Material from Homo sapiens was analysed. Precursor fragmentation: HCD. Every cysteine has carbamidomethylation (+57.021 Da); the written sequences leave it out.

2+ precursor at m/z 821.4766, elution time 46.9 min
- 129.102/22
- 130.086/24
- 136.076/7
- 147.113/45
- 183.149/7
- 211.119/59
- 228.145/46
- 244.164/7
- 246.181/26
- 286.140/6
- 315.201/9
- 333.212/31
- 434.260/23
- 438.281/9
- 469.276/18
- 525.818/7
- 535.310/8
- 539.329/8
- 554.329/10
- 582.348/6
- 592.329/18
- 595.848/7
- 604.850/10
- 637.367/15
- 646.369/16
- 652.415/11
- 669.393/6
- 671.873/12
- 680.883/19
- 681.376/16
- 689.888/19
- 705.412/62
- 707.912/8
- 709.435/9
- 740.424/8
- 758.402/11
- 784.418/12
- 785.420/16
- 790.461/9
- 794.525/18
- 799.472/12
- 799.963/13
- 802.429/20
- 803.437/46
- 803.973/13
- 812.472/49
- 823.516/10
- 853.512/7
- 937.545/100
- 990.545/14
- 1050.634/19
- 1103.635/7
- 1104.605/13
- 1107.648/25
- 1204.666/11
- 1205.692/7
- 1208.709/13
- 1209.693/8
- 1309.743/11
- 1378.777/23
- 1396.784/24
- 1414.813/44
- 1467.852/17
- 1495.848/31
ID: ARPITLGIDLGTTSVK (99%)
PTMs: none; Molecular formula: C72H128N20O23; Monoisotopic mass: 1640.9461 Da; Protein match: Sedoheptulokinase (SHPK, Q9UHJ6); Position in protein: 3-18; Observed mass: 1640.939 Da; Order not fixed by the main ion series: A1-R2, P3-I4, I8-D9
Fragment ions: 129.102 y1-H2O, 130.086 y1-NH3, 147.113 y1, 211.119 b2-NH3, 228.145 b2, 246.181 y2, 286.140 GID internal, 315.201 y3-H2O, 333.212 y3, 434.260 y4, 438.281 b4, 469.276 b9++, 525.818 b10++, 535.310 y5, 539.329 b5, 554.329 b11++, 592.329 y6, 595.848 b12-H2O++, 604.850 b12++, 646.369 b13-H2O++, 652.415 b6, 689.888 b14-H2O++, 705.412 y7, 707.912 y14++, 709.435 b7, 802.429 y8-H2O, 812.472 precursor-H2O++, 937.545 b9, 990.545 y10, 1050.634 b10, 1103.635 y11, 1107.648 b11, 1204.666 y12, 1309.743 b13, 1378.777 b14-H2O, 1396.784 b14, 1414.813 y14, 1467.852 a15, 1495.848 b15